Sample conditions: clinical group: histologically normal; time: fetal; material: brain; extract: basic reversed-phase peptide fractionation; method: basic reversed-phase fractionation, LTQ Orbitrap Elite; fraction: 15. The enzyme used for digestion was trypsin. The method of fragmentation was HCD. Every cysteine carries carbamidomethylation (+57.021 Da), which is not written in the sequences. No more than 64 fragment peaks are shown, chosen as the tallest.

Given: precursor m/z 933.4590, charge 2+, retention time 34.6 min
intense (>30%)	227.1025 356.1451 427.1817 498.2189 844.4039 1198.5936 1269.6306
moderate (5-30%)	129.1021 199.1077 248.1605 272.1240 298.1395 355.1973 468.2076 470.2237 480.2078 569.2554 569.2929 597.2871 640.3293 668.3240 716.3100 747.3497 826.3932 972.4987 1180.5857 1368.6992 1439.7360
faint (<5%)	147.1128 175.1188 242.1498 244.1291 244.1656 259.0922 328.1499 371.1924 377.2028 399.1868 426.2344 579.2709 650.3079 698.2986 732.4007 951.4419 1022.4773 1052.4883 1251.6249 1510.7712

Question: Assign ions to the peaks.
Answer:
m/z 147.1128: y1
m/z 248.1605: y2
m/z 377.2028: y3
m/z 747.3497: y7
m/z 844.4039: y8
m/z 972.4987: y9
m/z 1198.5936: y11
m/z 1269.6306: y12
m/z 1368.6992: y13
m/z 1439.7360: y14
m/z 1510.7712: y15
m/z 227.1025: b2
m/z 356.1451: b3
m/z 427.1817: b4
m/z 498.2189: b5
m/z 597.2871: b6
m/z 668.3240: b7
m/z 129.1021: y1-H2O
m/z 826.3932: y8-H2O
m/z 1180.5857: y11-H2O
m/z 1251.6249: y12-H2O
m/z 480.2078: b5-H2O
m/z 199.1077: a2
m/z 328.1499: a3
m/z 399.1868: a4
m/z 470.2237: a5
m/z 569.2929: a6
m/z 640.3293: a7
m/z 242.1498: int AAV
m/z 259.0922: int Q[Deamidated]E
m/z 272.1240: int EAA
m/z 298.1395: int APE
m/z 355.1973: int PEK
m/z 371.1924: int EAAV
m/z 426.2344: int APEK
m/z 468.2076: int PPASD

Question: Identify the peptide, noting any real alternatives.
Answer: PQ[Deamidated]EAAVAPEKPPASDETK
Posterior probability: 99%

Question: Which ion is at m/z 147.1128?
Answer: That's y1 at m/z 147.1128, in other words the last residue (K), charge 1+.

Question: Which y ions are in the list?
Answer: y1, y2, y3, y7, y8, y9, y11, y12, y13, y14 and y15.

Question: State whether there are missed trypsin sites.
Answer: No missed cleavages.

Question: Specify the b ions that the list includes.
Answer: b2, b3, b4, b5, b6 and b7.